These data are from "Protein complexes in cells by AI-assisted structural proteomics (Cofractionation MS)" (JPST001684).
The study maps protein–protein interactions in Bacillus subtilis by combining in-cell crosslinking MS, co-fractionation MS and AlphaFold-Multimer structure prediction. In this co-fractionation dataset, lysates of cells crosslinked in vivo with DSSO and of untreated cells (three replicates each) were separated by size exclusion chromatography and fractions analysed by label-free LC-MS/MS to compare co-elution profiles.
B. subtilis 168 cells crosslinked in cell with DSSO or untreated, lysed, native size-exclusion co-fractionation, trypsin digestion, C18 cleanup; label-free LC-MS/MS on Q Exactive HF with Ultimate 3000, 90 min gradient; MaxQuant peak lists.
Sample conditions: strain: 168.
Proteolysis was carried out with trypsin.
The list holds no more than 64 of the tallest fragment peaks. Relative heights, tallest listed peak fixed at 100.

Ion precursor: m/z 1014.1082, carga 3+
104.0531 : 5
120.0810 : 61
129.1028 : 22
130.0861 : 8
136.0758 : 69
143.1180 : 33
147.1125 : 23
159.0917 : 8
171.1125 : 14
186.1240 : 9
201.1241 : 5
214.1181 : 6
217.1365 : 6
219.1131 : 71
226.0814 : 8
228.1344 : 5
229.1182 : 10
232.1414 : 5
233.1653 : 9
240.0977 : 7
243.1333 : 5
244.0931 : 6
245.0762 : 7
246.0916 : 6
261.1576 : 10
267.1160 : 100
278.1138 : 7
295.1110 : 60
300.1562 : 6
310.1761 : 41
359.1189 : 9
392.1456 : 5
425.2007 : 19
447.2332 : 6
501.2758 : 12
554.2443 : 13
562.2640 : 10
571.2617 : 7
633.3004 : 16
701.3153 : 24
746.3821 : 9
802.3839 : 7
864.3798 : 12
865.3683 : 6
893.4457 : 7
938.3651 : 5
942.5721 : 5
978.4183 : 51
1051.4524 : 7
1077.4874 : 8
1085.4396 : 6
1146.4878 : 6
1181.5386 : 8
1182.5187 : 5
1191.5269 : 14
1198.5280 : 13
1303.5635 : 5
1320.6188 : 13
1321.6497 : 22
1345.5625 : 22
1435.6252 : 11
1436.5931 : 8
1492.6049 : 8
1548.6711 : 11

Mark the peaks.
y_1+ at 147.1125, y_2+ at 310.1761, y_3+ at 425.2007, y_4+ at 554.2443, y_5+ at 701.3153, y_6+ at 864.3798, y_7+ at 978.4183, y_8+ at 1077.4874, y_9+ at 1191.5269, y_12+ at 1548.6711, b_2+ at 295.1110, b_11+ at 1345.5625, b_12+ at 1492.6049, y_1-H2O+ at 129.1028, y_1-NH3+ at 130.0861, y_10-NH3+ at 1303.5635, a_2+ at 267.1160, NV-CO internal at 186.1240, ID-CO internal at 201.1241, NV internal at 214.1181, AF internal at 219.1131, ID internal at 229.1182, FI-CO internal at 233.1653, DQ internal at 244.0931, DE internal at 245.0762, FI internal at 261.1576, NY internal at 278.1138, DEN internal at 359.1189, FED internal at 392.1456, M immonium at 104.0531, F immonium at 120.0810, Y immonium at 136.0758, W immonium at 159.0917

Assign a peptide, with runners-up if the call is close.
1. YMIDQGWHDQAFIDENVNYFEDYK 99%

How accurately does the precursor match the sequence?
The calculated m/z is 1014.1080, so the error is +0.2 ppm.

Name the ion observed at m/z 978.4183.
m/z: 978.4183 | Ion: y_7+ | Description: the last 7 residues (NYFEDYK), charge 1+

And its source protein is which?
Putative formate dehydrogenase YrhE (yrhE, Q795Y4), residues 490 to 513.